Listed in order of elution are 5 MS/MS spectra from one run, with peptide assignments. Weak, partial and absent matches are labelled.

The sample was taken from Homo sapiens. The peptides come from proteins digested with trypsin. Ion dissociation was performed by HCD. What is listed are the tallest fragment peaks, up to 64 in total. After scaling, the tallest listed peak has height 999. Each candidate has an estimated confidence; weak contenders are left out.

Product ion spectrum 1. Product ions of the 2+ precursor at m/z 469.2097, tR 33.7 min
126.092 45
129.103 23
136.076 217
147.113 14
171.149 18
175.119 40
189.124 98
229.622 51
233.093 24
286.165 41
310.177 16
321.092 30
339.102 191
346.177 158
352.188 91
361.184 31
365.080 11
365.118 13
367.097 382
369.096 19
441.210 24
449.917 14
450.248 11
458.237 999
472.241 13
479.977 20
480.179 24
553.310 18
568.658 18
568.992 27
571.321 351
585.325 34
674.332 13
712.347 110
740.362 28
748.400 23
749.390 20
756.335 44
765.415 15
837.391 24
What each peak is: 175.12 [y1 +R]; 361.18 [y3 +GE]; 458.24 [y4 +P]; 229.62 [y4²⁺]; 571.32 [y5 +I]; 286.17 [y5²⁺]; 441.21 [y4-NH3]; 553.31 [y5-H2O]; 136.08 [immonium Y]
Possible sequences: {"[Carbamyl]-YC[Carbamidomethyl]IPGER": 0.80}
Observed mass: 936.405 Da

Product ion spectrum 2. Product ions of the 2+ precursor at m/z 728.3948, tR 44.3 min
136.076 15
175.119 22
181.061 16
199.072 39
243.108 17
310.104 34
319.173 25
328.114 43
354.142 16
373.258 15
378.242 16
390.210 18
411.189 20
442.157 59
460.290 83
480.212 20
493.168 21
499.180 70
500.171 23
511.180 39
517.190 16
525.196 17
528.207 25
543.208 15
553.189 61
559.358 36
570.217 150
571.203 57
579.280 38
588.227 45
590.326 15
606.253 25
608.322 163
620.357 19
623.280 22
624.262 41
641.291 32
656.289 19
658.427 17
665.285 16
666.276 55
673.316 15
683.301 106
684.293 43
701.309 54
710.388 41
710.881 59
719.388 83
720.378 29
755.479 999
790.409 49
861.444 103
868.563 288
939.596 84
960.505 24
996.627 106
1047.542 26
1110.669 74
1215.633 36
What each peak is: 175.12 [y1 +R]; 373.26 [y3 +VV]; 460.29 [y4 +S]; 559.36 [y5 +V]; 658.43 [y6 +V]; 755.48 [y7 +P]; 378.24 [y7²⁺]; 868.56 [y8 +L]; 939.60 [y9 +A]; 996.63 [y10 +G]; 1110.67 [y11 +N]; 620.36 [y12²⁺ +E]; 517.19 [b5]; 588.23 [b6 +A]; 701.31 [b7 +L]; 199.07 [b2-H2O]; 328.11 [b3-H2O]; 442.16 [b4-H2O]; 499.18 [b5-H2O]; 570.22 [b6-H2O]; 571.20 [b6-NH3]; 683.30 [b7-H2O]; 673.32 [a7]; 719.39 [prec-H2O²⁺]; 243.11 [internal NGA]
Possible sequences: {"[Acetyl]-SSENGALPVVSVVR": 0.99}
Explained intensity: 68%
Observed mass: 1454.775 Da
Order not fixed by the main ion series: S1-S2

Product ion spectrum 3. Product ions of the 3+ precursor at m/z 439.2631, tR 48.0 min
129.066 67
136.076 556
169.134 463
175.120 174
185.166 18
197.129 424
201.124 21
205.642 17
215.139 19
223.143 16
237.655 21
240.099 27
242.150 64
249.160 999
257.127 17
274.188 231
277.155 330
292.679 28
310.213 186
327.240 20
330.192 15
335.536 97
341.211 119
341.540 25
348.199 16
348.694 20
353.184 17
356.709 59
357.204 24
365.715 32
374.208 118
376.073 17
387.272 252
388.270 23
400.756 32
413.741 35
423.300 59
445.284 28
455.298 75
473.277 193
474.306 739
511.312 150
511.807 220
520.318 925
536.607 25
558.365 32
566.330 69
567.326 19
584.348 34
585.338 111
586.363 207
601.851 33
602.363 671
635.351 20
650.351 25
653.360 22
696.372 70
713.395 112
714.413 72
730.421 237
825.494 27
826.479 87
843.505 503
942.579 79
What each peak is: 175.12 [y1 +R]; 274.19 [y2 +V]; 387.27 [y3 +L]; 474.31 [y4 +S]; 237.66 [y4²⁺]; 602.36 [y5 +Q]; 730.42 [y6 +Q]; 365.72 [y6²⁺]; 843.51 [y7 +L]; 942.58 [y8 +V]; 520.32 [y9²⁺ +P]; 601.85 [y10²⁺ +Y]; 277.16 [b2 +LY]; 374.21 [b3 +P]; 473.28 [b4 +V]; 586.36 [b5 +L]; 714.41 [b6 +Q]; 584.35 [y5-H2O]; 585.34 [y5-NH3]; 292.68 [y5-H2O²⁺]; 713.40 [y6-NH3]; 356.71 [y6-H2O²⁺]; 357.20 [y6-NH3²⁺]; 825.49 [y7-H2O]; 826.48 [y7-NH3]; 413.74 [y7-NH3²⁺]; 511.31 [y9-H2O²⁺]; 511.81 [y9-NH3²⁺]; 249.16 [a2]; 445.28 [a4]; 558.37 [a5]; 169.13 [internal PV-CO]; 197.13 [internal PV]; 201.12 [internal SL]; 242.15 [internal LQ]; 257.13 [internal QQ]; 310.21 [internal PVL]; 566.33 [internal PVLQQ]; 653.36 [internal PVLQQS]; 136.08 [immonium Y]
Possible sequences: {"LYPVLQQSLVR": 0.99}
Explained intensity: 91%
Observed mass: 1314.767 Da
Order not fixed by the main ion series: none

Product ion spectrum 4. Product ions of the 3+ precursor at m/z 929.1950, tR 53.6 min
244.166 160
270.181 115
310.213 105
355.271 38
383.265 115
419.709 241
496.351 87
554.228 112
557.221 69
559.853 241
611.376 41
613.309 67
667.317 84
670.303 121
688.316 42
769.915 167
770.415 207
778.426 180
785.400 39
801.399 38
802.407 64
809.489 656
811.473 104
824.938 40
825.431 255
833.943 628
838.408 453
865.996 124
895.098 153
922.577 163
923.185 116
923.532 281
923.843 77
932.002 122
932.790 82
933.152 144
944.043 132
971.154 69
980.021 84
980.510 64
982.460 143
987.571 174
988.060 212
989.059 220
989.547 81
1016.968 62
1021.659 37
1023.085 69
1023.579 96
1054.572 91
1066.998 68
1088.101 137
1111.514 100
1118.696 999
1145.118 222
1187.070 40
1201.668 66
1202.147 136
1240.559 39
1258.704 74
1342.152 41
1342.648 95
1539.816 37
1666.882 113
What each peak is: 244.17 [y2 +PK]; 809.49 [y8]; 922.58 [y9 +L]; 1118.70 [y11 +PV]; 559.85 [y11²⁺]; 866.00 [y16²⁺]; 944.04 [y18²⁺ +GV]; 987.57 [y19²⁺ +S]; 1023.09 [y20²⁺ +A]; 1145.12 [y22²⁺ +DE]; 1201.67 [y23²⁺ +L]; 270.18 [b3 +VGI]; 383.27 [b4 +L]; 496.35 [b5 +L]; 611.38 [b6 +D]; 1054.57 [b11]; 769.92 [b15²⁺]; 1666.88 [b16 +Q]; 833.94 [b16²⁺]; 932.00 [b18²⁺ +PV]; 824.94 [b16-H2O²⁺]; 825.43 [b16-NH3²⁺]; 980.02 [b19-NH3²⁺]; 355.27 [a4]; 923.19 [prec-NH3³⁺]; 310.21 [internal PVL]; 770.42 [b15²⁺ iso1]; 1023.58 [y20²⁺ iso1]
Possible sequences: {"VGILLDEASGVNKNQQPVLPAGLQVPK at M+1": 0.90}
Explained intensity: 58%
Observed mass: 2784.563 Da (M+1 peak)
Order not fixed by the main ion series: V1-I3, G10-V11, N12-Q15, P17-V18, P20-V25, P26-K27

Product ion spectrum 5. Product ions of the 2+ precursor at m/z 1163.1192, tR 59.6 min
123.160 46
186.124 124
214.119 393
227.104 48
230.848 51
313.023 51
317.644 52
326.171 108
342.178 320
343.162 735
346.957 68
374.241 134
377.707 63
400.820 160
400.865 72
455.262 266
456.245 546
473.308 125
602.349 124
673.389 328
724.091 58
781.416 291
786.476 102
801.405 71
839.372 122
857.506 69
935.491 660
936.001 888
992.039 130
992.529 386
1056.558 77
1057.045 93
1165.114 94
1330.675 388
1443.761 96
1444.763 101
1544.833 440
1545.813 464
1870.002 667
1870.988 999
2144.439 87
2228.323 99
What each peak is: 374.24 [y3 +NLK]; 473.31 [y4 +V]; 602.35 [y5 +E]; 673.39 [y6 +A]; 786.48 [y7 +L]; 857.51 [y8 +A]; 1330.68 [y12]; 1443.76 [y13 +I]; 1544.83 [y14 +T]; 1870.00 [y17 +PEV]; 935.49 [y17²⁺]; 992.04 [y18²⁺ +L]; 1056.56 [y19²⁺ +Q[Deamidated]]; 214.12 [b2 +NV]; 343.16 [b3 +Q[Deamidated]]; 456.25 [b4 +L]; 781.42 [b7 +PEV]; 186.12 [a2]; 227.10 [internal PE]; 326.17 [internal PEV]; 936.00 [y17²⁺ iso1]; 1444.76 [y13 iso1]
Possible sequences: {"NVQ[Deamidated]LPEVTINEETALAEVNLK": 0.95}
Explained intensity: 64%
Observed mass: 2324.224 Da
Order not fixed by the main ion series: N1-V2, P5-V7, N10-T13, N19-K21